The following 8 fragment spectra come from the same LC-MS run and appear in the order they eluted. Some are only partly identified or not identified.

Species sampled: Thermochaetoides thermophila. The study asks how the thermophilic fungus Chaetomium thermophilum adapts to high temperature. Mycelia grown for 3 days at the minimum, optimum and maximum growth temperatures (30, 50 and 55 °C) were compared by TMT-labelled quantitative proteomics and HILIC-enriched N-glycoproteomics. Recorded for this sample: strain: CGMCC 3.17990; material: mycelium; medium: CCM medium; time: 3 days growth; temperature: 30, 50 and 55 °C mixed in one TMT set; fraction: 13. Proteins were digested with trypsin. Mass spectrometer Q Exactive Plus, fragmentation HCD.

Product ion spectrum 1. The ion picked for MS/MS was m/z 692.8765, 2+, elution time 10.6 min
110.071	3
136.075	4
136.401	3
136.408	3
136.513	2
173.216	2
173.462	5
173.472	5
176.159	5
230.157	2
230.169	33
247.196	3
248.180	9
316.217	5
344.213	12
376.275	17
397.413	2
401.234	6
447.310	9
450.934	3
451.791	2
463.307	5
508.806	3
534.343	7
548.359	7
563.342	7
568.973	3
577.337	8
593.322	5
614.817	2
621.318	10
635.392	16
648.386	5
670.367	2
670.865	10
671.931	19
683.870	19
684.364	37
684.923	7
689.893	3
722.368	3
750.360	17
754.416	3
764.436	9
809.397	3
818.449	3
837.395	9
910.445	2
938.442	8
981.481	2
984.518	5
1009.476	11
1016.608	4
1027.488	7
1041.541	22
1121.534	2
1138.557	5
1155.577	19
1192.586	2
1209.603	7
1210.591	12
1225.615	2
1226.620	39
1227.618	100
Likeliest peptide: unknown

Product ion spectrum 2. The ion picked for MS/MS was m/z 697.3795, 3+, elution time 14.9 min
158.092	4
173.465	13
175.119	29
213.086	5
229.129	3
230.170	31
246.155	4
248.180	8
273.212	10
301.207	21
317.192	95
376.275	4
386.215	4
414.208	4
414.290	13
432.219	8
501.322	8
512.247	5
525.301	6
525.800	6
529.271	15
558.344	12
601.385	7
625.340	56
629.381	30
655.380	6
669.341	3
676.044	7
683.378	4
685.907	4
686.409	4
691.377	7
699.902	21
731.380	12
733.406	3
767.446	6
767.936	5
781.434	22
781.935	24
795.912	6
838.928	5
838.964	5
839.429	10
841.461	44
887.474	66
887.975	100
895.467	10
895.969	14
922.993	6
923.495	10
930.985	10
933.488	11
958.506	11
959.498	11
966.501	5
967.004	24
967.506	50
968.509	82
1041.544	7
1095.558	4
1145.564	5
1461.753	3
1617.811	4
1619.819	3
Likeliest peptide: [+229.1629]-ALSGAPDAEK[+229.1629]YPN[+0.9840]AAR
ID confidence: 99%
Backbone bonds with an ion: 13 of 15; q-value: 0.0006
Assignments: 158.092: y1-17; 175.119: y1; 213.086: int PD; 229.129: y2-17; 230.170: whole tag; 246.155: y2; 273.212: a1; 301.207: b1; 317.192: y3; 414.208: y4-18; 414.290: b2; 432.219: y4; 501.322: b3; 512.247: y5-17; 525.301: y7^2; 525.800: y7^2 isotope; 529.271: y5; 558.344: b4; 601.385: a5; 625.340: y9^2; 629.381: b5; 691.377: prec-18^3; 699.902: b10^2; 731.380: y11^2; 733.406: int K[+229.1629]YPN[+0.9840]; 781.434: b11^2; 781.935: b11^2 isotope; 838.928: y14^2; 839.429: y14^2 isotope; 841.461: b7; 887.474: b13^2; 887.975: b13^2 isotope; 895.467: y15^2; 895.969: y15^2 isotope; 922.993: b14^2; 923.495: b14^2 isotope; 933.488: int PDAEK[+229.1629]Y; 958.506: b15^2; 1041.544: b9; 1461.753: y11

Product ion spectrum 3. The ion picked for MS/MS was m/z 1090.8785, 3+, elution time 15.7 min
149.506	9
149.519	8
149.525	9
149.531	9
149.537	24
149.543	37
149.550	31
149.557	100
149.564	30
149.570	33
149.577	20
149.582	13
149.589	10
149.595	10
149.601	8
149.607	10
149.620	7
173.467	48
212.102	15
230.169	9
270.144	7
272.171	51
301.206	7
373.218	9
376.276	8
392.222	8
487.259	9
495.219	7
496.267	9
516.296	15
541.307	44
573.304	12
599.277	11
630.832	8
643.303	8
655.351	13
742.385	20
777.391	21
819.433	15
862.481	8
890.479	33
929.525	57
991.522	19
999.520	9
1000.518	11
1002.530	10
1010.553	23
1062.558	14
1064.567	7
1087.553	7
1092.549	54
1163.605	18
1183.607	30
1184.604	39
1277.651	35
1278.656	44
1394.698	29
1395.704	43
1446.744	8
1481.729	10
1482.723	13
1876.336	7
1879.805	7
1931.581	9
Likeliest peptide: [+229.1629]-ASTGSSGITATNPATQNSPNPSGSLSNPATPR at M+1
ID confidence: 95%
Backbone bonds with an ion: 16 of 31; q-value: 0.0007
Assignments: 230.169: whole tag; 270.144: int PAT; 272.171: y2; 301.206: b1; 373.218: y3; 541.307: y5; 599.277: int PATQNS; 655.351: y6; 742.385: y7; 777.391: b7; 862.481: a8; 890.479: b8; 991.522: b9; 999.520: y10; 1000.518: y10 isotope; 1062.558: b10; 1163.605: b11; 1183.607: y12; 1184.604: y12 isotope; 1277.651: b12; 1278.656: b12 isotope; 1394.698: y14; 1395.704: y14 isotope; 1481.729: y15; 1482.723: y15 isotope

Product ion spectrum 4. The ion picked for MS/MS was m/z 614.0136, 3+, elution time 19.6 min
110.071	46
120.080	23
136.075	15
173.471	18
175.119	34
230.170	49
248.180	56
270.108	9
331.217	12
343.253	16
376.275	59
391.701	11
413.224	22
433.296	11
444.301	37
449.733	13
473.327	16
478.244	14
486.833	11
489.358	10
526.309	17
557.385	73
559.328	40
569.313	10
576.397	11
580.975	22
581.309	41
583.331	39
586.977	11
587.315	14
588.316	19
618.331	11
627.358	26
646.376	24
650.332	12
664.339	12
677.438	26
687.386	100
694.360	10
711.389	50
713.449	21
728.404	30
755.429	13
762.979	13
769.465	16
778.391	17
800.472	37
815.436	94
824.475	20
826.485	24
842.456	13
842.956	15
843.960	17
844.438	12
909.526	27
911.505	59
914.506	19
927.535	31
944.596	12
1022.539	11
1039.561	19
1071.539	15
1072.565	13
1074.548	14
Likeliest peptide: [+229.1629]-ITN[+0.9840]QLQSLQGLHTR at M+1
ID confidence: 90%
Backbone bonds with an ion: 12 of 13
Assignments: 110.071: imm H; 175.119: y1; 230.170: whole tag; 343.253: b1; 413.224: y3; 444.301: b2; 526.309: y4; 559.328: b3; 583.331: y5; 687.386: b4; 694.360: y6-17; 711.389: y6; 800.472: b5; 824.475: y7; 911.505: y8; 1022.539: y9-17; 1039.561: y9

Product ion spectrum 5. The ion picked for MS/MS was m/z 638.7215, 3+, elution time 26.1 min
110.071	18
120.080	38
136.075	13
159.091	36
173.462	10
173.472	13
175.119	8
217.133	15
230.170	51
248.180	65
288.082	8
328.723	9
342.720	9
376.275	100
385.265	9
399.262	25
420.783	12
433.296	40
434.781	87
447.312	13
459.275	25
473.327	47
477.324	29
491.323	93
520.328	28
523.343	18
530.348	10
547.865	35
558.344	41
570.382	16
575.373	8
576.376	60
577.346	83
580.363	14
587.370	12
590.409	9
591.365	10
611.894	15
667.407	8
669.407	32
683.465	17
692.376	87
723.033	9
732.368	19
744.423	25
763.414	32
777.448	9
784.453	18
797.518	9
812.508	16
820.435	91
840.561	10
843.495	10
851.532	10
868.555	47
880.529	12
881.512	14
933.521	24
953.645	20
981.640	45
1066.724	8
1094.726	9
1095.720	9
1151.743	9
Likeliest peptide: [+229.1629]-RGQILALLGAN[+0.9840]GSGK[+229.1629]
ID confidence: 99%
Backbone bonds with an ion: 11 of 14; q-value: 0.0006
Assignments: 230.170: whole tag; 342.720: b4^2; 376.275: y1; 399.262: b5^2; 433.296: y2; 434.781: b6^2; 491.323: b7^2; 520.328: y3; 547.865: b8^2; 576.376: b9^2; 577.346: y4; 611.894: b10^2; 667.407: b4-17; 669.407: b11^2; 692.376: y5; 763.414: y6; 797.518: b5; 820.435: y7; 840.561: a6; 851.532: b6-17; 868.555: b6; 933.521: y8; 953.645: a7; 981.640: b7; 1066.724: a8; 1094.726: b8; 1151.743: b9

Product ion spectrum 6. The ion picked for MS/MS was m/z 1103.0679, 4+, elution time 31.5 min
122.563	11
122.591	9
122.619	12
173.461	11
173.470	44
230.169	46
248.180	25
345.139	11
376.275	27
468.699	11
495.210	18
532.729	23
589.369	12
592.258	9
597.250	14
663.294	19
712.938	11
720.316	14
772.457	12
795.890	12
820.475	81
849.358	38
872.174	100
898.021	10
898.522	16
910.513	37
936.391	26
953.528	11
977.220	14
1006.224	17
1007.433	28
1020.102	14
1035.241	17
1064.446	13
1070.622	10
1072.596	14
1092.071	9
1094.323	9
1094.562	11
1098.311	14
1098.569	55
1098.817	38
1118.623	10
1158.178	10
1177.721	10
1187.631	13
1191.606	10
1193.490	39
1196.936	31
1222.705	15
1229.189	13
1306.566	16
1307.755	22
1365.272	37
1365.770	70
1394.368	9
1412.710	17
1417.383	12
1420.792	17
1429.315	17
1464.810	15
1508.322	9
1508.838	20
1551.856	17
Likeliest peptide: [+229.1629]-DC[+57.0215]SAGESAGELSSAQN[+0.9840]GLEIYK[+229.1629]EEFVK[+229.1629]PFAEK[+229.1629] at M+1
ID confidence: 90%
Backbone bonds with an ion: 20 of 31
Assignments: 230.169: whole tag; 345.139: int SAGE; 376.275: y1; 589.369: y6^2; 592.258: b3; 663.294: b4; 720.316: b5; 772.457: y13^3; 820.475: y5; 849.358: b6; 872.174: y16^3; 910.513: y17^3; 936.391: b7; 1007.433: b8; 1020.102: y11^2; 1064.446: b9; 1072.596: y22^3; 1098.311: prec-18^4; 1098.569: prec-17^4; 1098.817: prec-17^4 isotope; 1158.178: y13^2; 1177.721: y6; 1193.490: b10; 1196.936: b27^3; 1222.705: y14^2; 1306.566: b11; 1307.755: y16^2; 1365.272: y17^2; 1365.770: y17^2 isotope; 1420.792: y18-17^2; 1429.315: y18^2; 1464.810: y19^2; 1508.322: y20^2; 1551.856: y21^2

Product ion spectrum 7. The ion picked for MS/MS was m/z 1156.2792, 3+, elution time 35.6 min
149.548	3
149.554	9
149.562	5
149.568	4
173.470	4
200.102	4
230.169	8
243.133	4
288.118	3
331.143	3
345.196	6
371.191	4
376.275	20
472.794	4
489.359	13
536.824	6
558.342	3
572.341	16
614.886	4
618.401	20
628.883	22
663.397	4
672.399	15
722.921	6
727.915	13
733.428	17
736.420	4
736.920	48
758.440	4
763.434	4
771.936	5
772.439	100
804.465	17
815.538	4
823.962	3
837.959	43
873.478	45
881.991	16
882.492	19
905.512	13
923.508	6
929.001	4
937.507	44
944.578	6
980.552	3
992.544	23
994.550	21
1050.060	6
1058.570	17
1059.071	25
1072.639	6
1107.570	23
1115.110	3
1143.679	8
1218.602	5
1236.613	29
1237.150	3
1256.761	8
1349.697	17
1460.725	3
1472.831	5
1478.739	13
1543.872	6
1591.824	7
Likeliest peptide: [+229.1629]-DK[+229.1629]IEQALSEAMAQLEIEDSTADELK[+229.1629] at M+2
ID confidence: 99%
Backbone bonds with an ion: 23 of 24; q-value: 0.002
Assignments: 200.102: int QA; 230.169: whole tag; 243.133: int IE; 288.118: int SEA; 331.143: int MAQ; 345.196: b1; 371.191: int IEQ; 376.275: y1; 472.794: b4^2; 489.359: y2; 536.824: b5^2; 572.341: b6^2; 618.401: y3; 628.883: b7^2; 663.397: b8-18^2; 672.399: b8^2; 727.915: b9-18^2; 733.428: y4; 736.920: b9^2; 763.434: b10-18^2; 772.439: b10^2; 804.465: y5; 815.538: b3; 837.959: b11^2; 873.478: b12^2; 905.512: y6; 929.001: b13-17^2; 937.507: b13^2; 944.578: b4; 992.544: y7; 1050.060: b15-17^2; 1058.570: b15^2; 1059.071: b15^2 isotope; 1072.639: b5; 1107.570: y8; 1115.110: b16^2; 1143.679: b6; 1218.602: y9-18; 1236.613: y9; 1237.150: b18^2; 1256.761: b7; 1349.697: y10; 1460.725: y11-18; 1472.831: b9; 1478.739: y11; 1543.872: b10; 1591.824: y12

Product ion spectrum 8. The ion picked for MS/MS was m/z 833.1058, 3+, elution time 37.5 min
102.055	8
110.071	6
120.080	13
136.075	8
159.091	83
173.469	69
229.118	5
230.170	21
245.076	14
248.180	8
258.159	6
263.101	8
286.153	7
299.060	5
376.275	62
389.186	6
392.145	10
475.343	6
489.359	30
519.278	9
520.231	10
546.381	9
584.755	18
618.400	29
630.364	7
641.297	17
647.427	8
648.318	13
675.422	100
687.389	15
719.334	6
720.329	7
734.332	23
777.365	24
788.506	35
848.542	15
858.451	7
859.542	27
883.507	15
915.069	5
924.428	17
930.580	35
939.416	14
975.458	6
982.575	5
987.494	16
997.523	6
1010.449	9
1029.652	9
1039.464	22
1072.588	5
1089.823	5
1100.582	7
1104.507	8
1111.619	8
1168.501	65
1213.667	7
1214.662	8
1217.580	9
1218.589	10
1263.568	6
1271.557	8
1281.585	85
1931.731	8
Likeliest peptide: [+229.1629]-M[+15.9949]AAEEFDELWVAAIGEIK[+229.1629] at M+1
ID confidence: 99%
Backbone bonds with an ion: 15 of 17; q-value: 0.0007
Assignments: 102.055: imm E; 120.080: imm F; 159.091: imm W; 230.170: whole tag; 245.076: int DE; 258.159: int WV-28; 263.101: int FD; 286.153: int WV; 376.275: y1; 392.145: int EFD; 489.359: y2; 519.278: b3; 618.400: y3; 648.318: b4; 675.422: y4; 777.365: b5; 788.506: y5; 859.542: y6; 924.428: b6; 930.580: y7; 975.458: b7-64; 1029.652: y8; 1039.464: b7; 1104.507: b8-64; 1168.501: b8; 1217.580: b9-64; 1218.589: b9-64 isotope; 1263.568: b9-18; 1281.585: b9